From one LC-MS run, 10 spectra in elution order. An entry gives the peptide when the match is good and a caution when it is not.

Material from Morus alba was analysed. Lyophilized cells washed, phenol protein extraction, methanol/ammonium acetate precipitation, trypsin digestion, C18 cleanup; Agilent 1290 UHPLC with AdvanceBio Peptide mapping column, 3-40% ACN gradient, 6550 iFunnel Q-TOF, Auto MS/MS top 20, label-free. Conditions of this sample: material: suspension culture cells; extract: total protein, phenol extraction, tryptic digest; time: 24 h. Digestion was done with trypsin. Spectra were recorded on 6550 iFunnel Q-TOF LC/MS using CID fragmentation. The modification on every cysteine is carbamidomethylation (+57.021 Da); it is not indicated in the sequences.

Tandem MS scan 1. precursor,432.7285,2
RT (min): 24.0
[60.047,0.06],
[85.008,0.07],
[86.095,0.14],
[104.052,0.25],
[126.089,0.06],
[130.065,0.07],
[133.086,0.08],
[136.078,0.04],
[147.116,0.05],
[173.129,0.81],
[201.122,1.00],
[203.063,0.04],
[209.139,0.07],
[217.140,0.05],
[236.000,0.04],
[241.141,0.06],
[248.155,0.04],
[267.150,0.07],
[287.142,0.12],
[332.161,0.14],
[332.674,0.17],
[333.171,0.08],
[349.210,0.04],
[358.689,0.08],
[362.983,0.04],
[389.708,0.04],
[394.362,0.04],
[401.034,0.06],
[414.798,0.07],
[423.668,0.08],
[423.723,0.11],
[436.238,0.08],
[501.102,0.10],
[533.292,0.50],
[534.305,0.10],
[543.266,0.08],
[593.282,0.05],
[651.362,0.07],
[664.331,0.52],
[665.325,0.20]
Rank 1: SLMPSTTK 0.90
Monoisotopic mass: 863.4423 Da; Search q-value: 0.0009; Source protein: Pectin acetylesterase (L484_021346, W9SIN9); Neutral mass: 863.442 Da; Order not fixed by the main ion series: S1-L2, T6-K8
Ions assigned: immonium L/I at 86.095, immonium M at 104.052, a2 at 173.129, b2 at 201.122, y5++ at 267.150, b3 at 332.161, y6++ at 332.674, y3 at 349.210, precursor-H2O++ at 423.723, y4 at 436.238, y5 at 533.292, y6 at 664.331

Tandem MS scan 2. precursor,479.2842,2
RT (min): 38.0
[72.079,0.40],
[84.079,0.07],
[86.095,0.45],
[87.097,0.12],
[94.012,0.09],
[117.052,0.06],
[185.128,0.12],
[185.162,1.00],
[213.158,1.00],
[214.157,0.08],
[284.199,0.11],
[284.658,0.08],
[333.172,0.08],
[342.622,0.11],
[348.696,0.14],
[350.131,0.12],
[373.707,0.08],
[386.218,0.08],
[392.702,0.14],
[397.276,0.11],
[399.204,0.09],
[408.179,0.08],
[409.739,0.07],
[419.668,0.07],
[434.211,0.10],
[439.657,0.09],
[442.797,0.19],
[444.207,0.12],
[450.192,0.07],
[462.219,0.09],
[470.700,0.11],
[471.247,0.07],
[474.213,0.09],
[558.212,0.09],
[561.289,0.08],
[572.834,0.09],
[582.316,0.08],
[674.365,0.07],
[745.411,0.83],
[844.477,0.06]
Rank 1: LVALVEGEK 0.99
Monoisotopic mass: 956.5542 Da; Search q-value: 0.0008; Source protein: SH3 domain-containing protein (L484_015634, W9QY31); Neutral mass: 956.554 Da; Order not fixed by the main ion series: G7-K9
Ions assigned: immonium V at 72.079, immonium K-NH3 at 84.079, immonium L/I at 86.095, internal AL at 185.128, a2 at 185.162, b2 at 213.158, b3 at 284.199, y3 at 333.172, b4 at 397.276, y4-H2O at 444.207, y4 at 462.219, y5 at 561.289, y6 at 674.365, y7 at 745.411, y8 at 844.477

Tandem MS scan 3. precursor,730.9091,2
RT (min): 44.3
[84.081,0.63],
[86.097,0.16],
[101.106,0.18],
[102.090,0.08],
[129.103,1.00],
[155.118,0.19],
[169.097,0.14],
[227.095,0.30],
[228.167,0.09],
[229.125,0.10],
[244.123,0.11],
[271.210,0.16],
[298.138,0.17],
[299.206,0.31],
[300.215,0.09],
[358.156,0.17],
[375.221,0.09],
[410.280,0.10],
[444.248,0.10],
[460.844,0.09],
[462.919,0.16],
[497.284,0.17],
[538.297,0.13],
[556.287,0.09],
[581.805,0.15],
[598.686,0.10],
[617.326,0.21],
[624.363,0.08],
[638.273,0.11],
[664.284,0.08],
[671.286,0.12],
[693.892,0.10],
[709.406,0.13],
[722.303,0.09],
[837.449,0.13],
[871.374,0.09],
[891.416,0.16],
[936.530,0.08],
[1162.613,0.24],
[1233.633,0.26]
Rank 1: KVAPEVVAEYTVR 0.90
Monoisotopic mass: 1459.8035 Da; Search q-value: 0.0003; Source protein: Fructose-bisphosphate aldolase (L484_013808, W9QQH1); Neutral mass: 1459.804 Da; Order not fixed by the main ion series: K1-V2, P4-E5, V7-E9, Y10-R13
Ions assigned: immonium K-NH3 at 84.081, a1 at 101.106, b2 at 228.167, a3 at 271.210, internal APE at 298.138, b3 at 299.206, y4 at 538.297, y10++ at 581.805, y11++ at 617.326, b6 at 624.363, y7 at 837.449, y8 at 936.530, y10 at 1162.613, y11 at 1233.633

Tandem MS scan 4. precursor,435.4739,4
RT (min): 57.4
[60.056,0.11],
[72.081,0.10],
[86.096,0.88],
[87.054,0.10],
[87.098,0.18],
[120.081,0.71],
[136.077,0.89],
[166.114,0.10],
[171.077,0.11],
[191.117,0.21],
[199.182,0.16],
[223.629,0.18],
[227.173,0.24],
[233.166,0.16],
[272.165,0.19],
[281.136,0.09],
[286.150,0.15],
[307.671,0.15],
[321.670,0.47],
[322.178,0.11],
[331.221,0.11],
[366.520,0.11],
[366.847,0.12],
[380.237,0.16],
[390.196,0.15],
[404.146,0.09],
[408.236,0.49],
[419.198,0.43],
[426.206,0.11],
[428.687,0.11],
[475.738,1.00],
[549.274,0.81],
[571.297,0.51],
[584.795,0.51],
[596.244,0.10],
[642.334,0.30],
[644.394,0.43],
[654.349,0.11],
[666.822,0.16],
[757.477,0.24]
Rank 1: RPPGYAFLEFDDRR 0.99
Monoisotopic mass: 1737.8587 Da; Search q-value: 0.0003; Source protein: Serine/arginine-rich splicing factor 7 (L484_027802, W9RD44); Neutral mass: 1737.866 Da; Order not fixed by the main ion series: R1-G4, E9-F10
Ions assigned: immonium L/I at 86.096, immonium L/I isotope at 87.098, immonium F at 120.081, immonium Y at 136.077, y2++ at 166.114, y3++ at 223.629, y4++ at 281.136, b5++ at 286.150, b6++ at 321.670, y2 at 331.221, y8+++ at 366.520, y9+++ at 390.196, b4 at 408.236, y6++ at 419.198, y7++ at 475.738, y8++ at 549.274, b5 at 571.297, y9++ at 584.795, b6 at 642.334

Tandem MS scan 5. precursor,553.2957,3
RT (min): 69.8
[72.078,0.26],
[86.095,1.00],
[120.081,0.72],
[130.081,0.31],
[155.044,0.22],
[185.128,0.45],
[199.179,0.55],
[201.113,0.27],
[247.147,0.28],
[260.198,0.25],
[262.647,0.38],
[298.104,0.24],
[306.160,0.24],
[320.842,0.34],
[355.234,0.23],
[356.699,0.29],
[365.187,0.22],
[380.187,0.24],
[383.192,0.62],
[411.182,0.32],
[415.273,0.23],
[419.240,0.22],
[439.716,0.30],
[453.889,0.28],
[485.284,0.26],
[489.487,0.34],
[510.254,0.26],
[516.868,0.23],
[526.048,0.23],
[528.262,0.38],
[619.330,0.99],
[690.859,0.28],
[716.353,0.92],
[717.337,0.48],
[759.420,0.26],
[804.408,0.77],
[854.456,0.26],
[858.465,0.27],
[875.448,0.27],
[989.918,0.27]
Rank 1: EADIVIAAAGQPMMIK 0.90
Monoisotopic mass: 1656.8579 Da; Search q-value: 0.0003; Source protein: Bifunctional protein FolD (L484_009083, W9R8B6); Neutral mass: 1656.865 Da; Order not fixed by the main ion series: E1-V5, I6-A8, G10-Q11, P12-M14, I15-K16
Ions assigned: immonium V at 72.078, immonium L/I at 86.095, y2 at 260.198, b3-H2O at 298.104, internal VIAA at 355.234, b4-H2O at 411.182, b5-H2O at 510.254, b5 at 528.262, y5 at 619.330, y7 at 804.408, b9 at 854.456, y8 at 875.448

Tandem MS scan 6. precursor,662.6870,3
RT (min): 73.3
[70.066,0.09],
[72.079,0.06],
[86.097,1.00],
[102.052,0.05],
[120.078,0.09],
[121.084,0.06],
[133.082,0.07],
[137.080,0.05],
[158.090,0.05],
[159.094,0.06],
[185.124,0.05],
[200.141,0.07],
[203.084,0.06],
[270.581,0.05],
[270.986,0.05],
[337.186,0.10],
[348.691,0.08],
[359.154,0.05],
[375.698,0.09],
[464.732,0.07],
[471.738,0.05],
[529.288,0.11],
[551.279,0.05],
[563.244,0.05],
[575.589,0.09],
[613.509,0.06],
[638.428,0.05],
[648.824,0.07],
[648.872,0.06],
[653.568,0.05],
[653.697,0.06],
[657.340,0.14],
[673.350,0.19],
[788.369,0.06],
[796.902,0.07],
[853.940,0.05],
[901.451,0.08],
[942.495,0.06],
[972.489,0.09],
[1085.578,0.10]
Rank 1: FPGLHVYTGIIDPTVNDK 0.60; else another sequence or form 0.40
Neutral mass: 1985.039 Da
Ions assigned: immonium P at 70.066, immonium V at 72.079, immonium L/I at 86.097, y6++ at 337.186, y3-NH3 at 359.154, b12++ at 657.340, y6 at 673.350, y7 at 788.369, b16-H2O++ at 853.940, y8 at 901.451, b9 at 972.489, b10 at 1085.578

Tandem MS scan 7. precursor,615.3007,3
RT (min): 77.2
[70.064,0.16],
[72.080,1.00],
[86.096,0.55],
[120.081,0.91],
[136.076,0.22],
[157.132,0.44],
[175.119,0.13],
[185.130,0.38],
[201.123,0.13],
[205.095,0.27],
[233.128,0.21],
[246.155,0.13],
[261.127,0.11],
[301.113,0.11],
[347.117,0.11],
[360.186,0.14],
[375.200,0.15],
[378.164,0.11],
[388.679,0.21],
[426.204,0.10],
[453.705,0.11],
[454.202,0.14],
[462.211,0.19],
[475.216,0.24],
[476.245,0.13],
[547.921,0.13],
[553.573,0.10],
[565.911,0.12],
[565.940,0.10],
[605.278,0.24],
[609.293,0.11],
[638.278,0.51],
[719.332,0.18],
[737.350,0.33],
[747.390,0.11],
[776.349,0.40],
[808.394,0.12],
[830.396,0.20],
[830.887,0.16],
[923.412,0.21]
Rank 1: ALPYVDYVFGNETEAR 0.99
Monoisotopic mass: 1842.8788 Da; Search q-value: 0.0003; Source protein: Adenosine kinase (L484_013051, W9SI26); Neutral mass: 1842.880 Da; Order not fixed by the main ion series: A1-L2, P3-V8
Ions assigned: immonium P at 70.064, immonium V at 72.080, immonium L/I at 86.096, immonium F at 120.081, immonium Y at 136.076, a2 at 157.132, y1 at 175.119, b2 at 185.130, internal FG at 205.095, y2 at 246.155, internal GNE at 301.113, y3 at 375.200, internal YVD at 378.164, y7++ at 388.679, y8-NH3++ at 453.705, y8++ at 462.211, internal PYVD at 475.216, y4 at 476.245, y5 at 605.278, precursor-H2O+++ at 609.293, internal PYVDY at 638.278, y6 at 719.332, internal PYVDYV at 737.350, y7 at 776.349, y14++ at 830.396, y8 at 923.412

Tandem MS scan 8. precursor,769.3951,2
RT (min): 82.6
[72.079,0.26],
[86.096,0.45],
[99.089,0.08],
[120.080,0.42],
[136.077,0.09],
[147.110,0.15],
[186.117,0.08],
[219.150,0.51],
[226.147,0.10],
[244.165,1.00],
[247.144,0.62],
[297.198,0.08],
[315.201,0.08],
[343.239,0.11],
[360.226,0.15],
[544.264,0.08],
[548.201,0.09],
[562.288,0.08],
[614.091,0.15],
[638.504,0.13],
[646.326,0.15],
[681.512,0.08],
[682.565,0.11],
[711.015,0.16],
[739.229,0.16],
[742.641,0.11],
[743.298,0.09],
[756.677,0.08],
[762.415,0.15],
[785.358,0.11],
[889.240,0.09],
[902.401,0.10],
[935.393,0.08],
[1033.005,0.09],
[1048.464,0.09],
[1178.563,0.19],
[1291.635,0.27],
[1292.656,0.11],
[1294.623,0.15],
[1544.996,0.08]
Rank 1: VFISDEFDELVPK 0.90
Monoisotopic mass: 1536.7712 Da; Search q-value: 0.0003; Source protein: Endoplasmin homolog (L484_021880, W9SBY5); Neutral mass: 1536.776 Da; Order not fixed by the main ion series: V1-F2, S4-D5, E6-L10, P12-K13
Ions assigned: immonium V at 72.079, immonium L/I at 86.096, immonium F at 120.080, a2 at 219.150, y2 at 244.165, b2 at 247.144, y3 at 343.239, b3 at 360.226, b5 at 562.288, y11++ at 646.326, y10 at 1178.563, y11 at 1291.635, b11 at 1294.623

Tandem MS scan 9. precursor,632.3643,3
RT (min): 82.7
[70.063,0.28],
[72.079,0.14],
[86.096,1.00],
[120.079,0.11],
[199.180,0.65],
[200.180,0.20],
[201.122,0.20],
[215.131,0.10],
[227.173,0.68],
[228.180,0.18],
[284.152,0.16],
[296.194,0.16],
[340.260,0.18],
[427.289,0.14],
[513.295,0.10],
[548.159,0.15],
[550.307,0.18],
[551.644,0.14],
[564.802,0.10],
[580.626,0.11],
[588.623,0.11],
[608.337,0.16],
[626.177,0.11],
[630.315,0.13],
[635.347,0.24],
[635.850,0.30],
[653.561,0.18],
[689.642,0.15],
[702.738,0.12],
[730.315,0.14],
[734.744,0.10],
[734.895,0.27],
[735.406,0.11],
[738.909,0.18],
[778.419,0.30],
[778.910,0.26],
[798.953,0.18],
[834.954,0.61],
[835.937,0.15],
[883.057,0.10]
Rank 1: LILSGAAPLSTHVEAFLR 0.60; else another sequence or form 0.40
Neutral mass: 1894.071 Da
Ions assigned: immonium P at 70.063, immonium V at 72.079, immonium L/I at 86.096, immonium F at 120.079, a2 at 199.180, internal LS at 201.122, b2 at 227.173, b3 at 340.260, b4 at 427.289, y5 at 635.347, y14++ at 734.895, y15++ at 778.419, y16++ at 834.954

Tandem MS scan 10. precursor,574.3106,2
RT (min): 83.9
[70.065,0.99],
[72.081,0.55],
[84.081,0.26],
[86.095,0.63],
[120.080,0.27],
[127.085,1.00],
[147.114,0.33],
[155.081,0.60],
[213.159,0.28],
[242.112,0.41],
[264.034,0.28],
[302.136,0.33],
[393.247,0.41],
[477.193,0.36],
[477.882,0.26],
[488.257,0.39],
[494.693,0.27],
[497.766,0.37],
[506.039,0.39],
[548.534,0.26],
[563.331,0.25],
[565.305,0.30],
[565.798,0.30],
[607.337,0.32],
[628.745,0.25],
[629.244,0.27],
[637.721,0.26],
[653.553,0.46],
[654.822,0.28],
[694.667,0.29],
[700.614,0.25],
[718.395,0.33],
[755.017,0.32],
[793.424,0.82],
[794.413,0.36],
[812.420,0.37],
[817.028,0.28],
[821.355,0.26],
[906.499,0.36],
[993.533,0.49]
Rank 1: GPSIWDVFVK 0.99
Monoisotopic mass: 1146.6073 Da; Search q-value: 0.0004; Source protein: Beta-glucosidase 44 (L484_017397, W9R530); Neutral mass: 1146.607 Da; Order not fixed by the main ion series: G1-P2, D6-V7, F8-V9
Ions assigned: immonium P at 70.065, immonium V at 72.081, immonium K-NH3 at 84.081, immonium L/I at 86.095, immonium F at 120.080, a2 at 127.085, y1 at 147.114, b2 at 155.081, b3 at 242.112, y3 at 393.247, y8-H2O++ at 488.257, precursor-H2O++ at 565.305, precursor-NH3++ at 565.798, y5 at 607.337, y6 at 793.424, y7 at 906.499, y8 at 993.533